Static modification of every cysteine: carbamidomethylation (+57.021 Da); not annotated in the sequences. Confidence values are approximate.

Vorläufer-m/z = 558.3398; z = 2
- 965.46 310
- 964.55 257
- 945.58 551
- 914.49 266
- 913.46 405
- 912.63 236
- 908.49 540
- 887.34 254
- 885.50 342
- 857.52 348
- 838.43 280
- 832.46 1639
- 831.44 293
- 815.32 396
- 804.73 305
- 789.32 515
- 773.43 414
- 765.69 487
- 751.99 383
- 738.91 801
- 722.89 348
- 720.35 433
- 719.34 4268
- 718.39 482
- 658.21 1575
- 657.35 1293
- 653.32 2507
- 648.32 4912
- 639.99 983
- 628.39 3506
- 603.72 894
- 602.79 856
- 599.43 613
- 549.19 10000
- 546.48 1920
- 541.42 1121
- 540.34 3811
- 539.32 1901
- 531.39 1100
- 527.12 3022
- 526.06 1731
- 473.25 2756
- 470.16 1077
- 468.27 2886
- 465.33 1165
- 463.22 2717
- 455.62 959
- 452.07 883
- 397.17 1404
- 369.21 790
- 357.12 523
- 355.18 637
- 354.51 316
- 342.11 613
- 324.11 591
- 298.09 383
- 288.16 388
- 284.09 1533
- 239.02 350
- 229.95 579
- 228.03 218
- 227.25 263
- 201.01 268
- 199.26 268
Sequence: AVLIAGQPGTGK[+4.0251] 99%
Chemical formula: C49H82[2H]4N14O15 | Calculated mass: 1114.6648 Da | Intensity explained: 49% | Backbone bonds with an ion: 7 of 11 | Protein: RuvB-like 2 (RUVBL2, Q9Y230) | Protein's organism: Homo sapiens | Measured neutral mass: 1114.665 Da | Residues whose order the peaks leave open: A1-V2, G6-Q7, P8-T10
Interpreted peaks:
- 965.46 310 "b11"
- 964.55 257 "unknown"
- 945.58 551 "y10"
- 914.49 266 "unknown"
- 913.46 405 "unknown"
- 912.63 236 "unknown"
- 908.49 540 "b10"
- 887.34 254 "unknown"
- 885.50 342 "unknown"
- 857.52 348 "unknown"
- 838.43 280 "unknown"
- 832.46 1639 "y9"
- 831.44 293 "unknown"
- 815.32 396 "y9-NH3"
- 804.73 305 "unknown"
- 789.32 515 "b9-H2O"
- 773.43 414 "unknown"
- 765.69 487 "unknown"
- 751.99 383 "unknown"
- 738.91 801 "unknown"
- 722.89 348 "unknown"
- 720.35 433 "y8 iso1"
- 719.34 4268 "y8"
- 718.39 482 "unknown"
- 658.21 1575 "unknown"
- 657.35 1293 "unknown"
- 653.32 2507 "b7"
- 648.32 4912 "y7"
- 639.99 983 "unknown"
- 628.39 3506 "unknown"
- 603.72 894 "unknown"
- 602.79 856 "unknown"
- 599.43 613 "unknown"
- 549.19 10000 "precursor-H2O^2"
- 546.48 1920 "unknown"
- 541.42 1121 "unknown"
- 540.34 3811 "unknown"
- 539.32 1901 "unknown"
- 531.39 1100 "unknown"
- 527.12 3022 "unknown"
- 526.06 1731 "unknown"
- 473.25 2756 "y10^2"
- 470.16 1077 "unknown"
- 468.27 2886 "b5"
- 465.33 1165 "unknown"
- 463.22 2717 "y5"
- 455.62 959 "unknown"
- 452.07 883 "unknown"
- 397.17 1404 "b4"
- 369.21 790 "a4"
- 357.12 523 "unknown"
- 355.18 637 "unknown"
- 354.51 316 "unknown"
- 342.11 613 "unknown"
- 324.11 591 "unknown"
- 298.09 383 "unknown"
- 288.16 388 "unknown"
- 284.09 1533 "b3"
- 239.02 350 "unknown"
- 229.95 579 "unknown"
- 228.03 218 "unknown"
- 227.25 263 "unknown"
- 201.01 268 "unknown"
- 199.26 268 "unknown"

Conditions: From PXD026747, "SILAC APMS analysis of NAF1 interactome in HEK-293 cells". In terms of species, the sample is from Homo sapiens. Conditions of this sample: strain: Flp-In T-REx 293; material: cells; time: 3 h induction. Enzyme used for proteolysis: trypsin. The mass spectrometer used for acquisition was LTQ Orbitrap Elite. Low-resolution MS/MS; allow 0.5 m/z on fragment masses.